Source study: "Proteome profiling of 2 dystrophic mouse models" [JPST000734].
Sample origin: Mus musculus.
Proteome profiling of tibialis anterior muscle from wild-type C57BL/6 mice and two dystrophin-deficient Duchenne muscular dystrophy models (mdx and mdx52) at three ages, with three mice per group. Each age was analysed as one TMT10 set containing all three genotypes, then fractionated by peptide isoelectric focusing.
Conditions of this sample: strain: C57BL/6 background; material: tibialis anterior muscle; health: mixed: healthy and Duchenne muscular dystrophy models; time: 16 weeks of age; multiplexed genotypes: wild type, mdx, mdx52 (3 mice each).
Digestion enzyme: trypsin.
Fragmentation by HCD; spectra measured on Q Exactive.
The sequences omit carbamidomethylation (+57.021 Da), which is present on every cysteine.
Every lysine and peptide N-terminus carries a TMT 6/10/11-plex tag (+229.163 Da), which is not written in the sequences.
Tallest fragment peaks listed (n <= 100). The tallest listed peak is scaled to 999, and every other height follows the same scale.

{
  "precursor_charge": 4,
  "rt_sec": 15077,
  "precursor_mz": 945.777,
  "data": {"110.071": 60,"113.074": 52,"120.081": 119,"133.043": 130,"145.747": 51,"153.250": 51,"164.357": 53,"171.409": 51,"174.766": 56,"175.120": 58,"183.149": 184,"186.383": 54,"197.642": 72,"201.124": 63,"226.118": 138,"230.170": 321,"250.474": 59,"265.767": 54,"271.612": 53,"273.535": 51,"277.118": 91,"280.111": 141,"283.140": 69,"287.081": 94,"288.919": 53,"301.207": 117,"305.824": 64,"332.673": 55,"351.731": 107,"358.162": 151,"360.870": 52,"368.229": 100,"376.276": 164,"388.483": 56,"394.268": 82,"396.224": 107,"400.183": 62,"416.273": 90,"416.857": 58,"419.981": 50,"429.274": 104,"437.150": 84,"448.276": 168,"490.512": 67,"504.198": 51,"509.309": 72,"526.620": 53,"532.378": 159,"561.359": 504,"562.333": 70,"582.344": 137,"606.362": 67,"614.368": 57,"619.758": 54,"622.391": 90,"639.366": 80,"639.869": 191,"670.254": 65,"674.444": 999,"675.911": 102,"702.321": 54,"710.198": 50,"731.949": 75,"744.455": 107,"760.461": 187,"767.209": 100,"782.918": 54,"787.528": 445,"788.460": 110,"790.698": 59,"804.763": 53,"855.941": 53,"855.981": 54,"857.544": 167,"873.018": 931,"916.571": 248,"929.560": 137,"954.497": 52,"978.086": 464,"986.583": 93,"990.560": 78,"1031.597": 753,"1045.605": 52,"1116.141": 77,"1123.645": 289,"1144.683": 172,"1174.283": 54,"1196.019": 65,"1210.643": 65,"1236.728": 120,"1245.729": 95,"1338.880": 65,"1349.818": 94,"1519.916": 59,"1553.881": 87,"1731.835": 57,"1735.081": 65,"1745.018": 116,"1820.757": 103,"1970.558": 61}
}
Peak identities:
ion	m/z
y1	376.28
y2	532.38
y4	744.46
y5	857.54
y5(2+)	429.27
y6	986.58
y7	1123.65
y8	1236.73
y9	1349.82
y10(2+)	731.95
y11	1519.92
y11(2+)	760.46
y13	1745.02
y13(2+)	873.02
y13(3+)	582.34
y14(2+)	929.56
y15(2+)	978.09
y17(2+)	1116.14
b1	301.21
b2	448.28
b3	561.36
b4	674.44
b5	787.53
b6	916.57
b7	1031.60
b8	1144.68
b9	1245.73
int. PQ	226.12
int. FE	277.12
int. PQG	283.14
int. IED	358.16
int. LPQG	396.22
int. CFE	437.15
int. PQGLL	509.31
int. PLPQGL	606.36
int. PQGLLL	622.39
H immonium	110.07
F immonium	120.08
C(cam) immonium	133.04
whole tag	230.17
Proposed sequence: AFLLIEDLTGSCFEPLPQGLLLHELPDRK
Posterior probability: 0.99
PTMs: only the fixed ones | Bond coverage: 23 of 28 | Taxon: Mus musculus | Measured neutral mass: 3779.079 Da